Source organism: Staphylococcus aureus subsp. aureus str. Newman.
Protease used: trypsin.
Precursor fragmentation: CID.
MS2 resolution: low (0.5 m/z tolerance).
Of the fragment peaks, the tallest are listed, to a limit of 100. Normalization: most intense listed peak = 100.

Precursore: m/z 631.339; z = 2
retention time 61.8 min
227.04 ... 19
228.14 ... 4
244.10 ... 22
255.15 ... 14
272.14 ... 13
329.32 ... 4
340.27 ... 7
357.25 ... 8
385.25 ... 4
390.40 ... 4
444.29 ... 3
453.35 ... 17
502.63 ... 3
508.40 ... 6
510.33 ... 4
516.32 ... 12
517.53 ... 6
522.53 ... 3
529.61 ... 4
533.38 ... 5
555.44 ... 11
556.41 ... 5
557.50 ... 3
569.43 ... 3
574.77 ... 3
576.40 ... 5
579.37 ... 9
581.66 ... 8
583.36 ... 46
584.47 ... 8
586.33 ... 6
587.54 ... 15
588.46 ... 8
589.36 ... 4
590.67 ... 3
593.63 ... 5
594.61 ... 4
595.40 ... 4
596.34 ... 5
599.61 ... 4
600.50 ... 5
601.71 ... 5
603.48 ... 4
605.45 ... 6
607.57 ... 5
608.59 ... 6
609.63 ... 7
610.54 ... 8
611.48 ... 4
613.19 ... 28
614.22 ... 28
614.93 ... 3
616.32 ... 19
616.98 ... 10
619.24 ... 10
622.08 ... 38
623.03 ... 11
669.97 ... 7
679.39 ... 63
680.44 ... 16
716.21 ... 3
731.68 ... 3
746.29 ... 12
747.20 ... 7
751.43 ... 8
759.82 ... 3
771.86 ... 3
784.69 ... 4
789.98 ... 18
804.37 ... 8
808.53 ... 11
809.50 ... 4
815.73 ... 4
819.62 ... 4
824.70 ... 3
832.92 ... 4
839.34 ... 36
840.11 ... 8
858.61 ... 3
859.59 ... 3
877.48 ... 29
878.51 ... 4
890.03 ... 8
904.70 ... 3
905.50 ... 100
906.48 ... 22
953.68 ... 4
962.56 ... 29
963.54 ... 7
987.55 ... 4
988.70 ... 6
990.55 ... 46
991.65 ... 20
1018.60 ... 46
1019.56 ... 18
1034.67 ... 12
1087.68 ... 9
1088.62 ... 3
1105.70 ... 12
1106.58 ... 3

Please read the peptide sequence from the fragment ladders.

The precursor at m/z 631.339, charge 2+, has a neutral mass of 1260.663 Da.

Reading from the C-terminal end, the y series starts at water plus a proton (19.018):
y2 272.14: +253.12 = tentatively P + R, order unknown
y3 385.25: +113.11 = L/I
y4 516.32: +131.07 = M
y5 679.39: +163.07 = Y
y6 808.53: +129.14 = E
y7 905.50: +96.97 = P
y8 1018.60: +113.10 = L/I
Remainder from the last y ion to MH+: 243.07 = tentatively D + K/Q, or E + N, or G + W, or R + S, order unknown

b ladder, read from the N-terminal end, beginning with a proton (1.007):
b2 244.10: +243.09 = tentatively D + K/Q, or E + N, or G + W, or R + S, order unknown
b3 357.25: +113.15 = L/I
b5 583.36: +226.11 = tentatively E + P, or L/I + L/I, order unknown
b6 746.29: +162.93 = Y
b7 877.48: +131.19 = M
b8 990.55: +113.07 = L/I
b9 1087.68: +97.13 = P
The whole peptide (MH+ - H2O) lies 155.98 above the last b ion, matching R

Result: (243.09 Da)LPEYMLPR, incomplete where a mass is shown. L stands for leucine or isoleucine, which have the same mass.

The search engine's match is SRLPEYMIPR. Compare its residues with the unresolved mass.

243.09 = SR (calculated 243.133)
Peptide mass: 1260.665 Da (calculated).

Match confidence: 99%
Peak identities: b2 at 244.10; y2-NH3 at 255.15; y2 at 272.14; a3 at 329.32; b3 at 357.25; y3 at 385.25; y7^2+ at 453.35; y4 at 516.32; b5 at 583.36; b5 iso1 at 584.47; precursor-H2O^2+ at 622.08; y5 at 679.39; y5 iso1 at 680.44; b6 at 746.29; b6 iso1 at 747.20; y6 at 808.53; y6 iso1 at 809.50; b7 at 877.48; b7 iso1 at 878.51; y7 at 905.50; y7 iso1 at 906.48; a8 at 962.56; b8 at 990.55; b8 iso1 at 991.65; y8 at 1018.60; y8 iso1 at 1019.56; b9 at 1087.68; b9 iso1 at 1088.62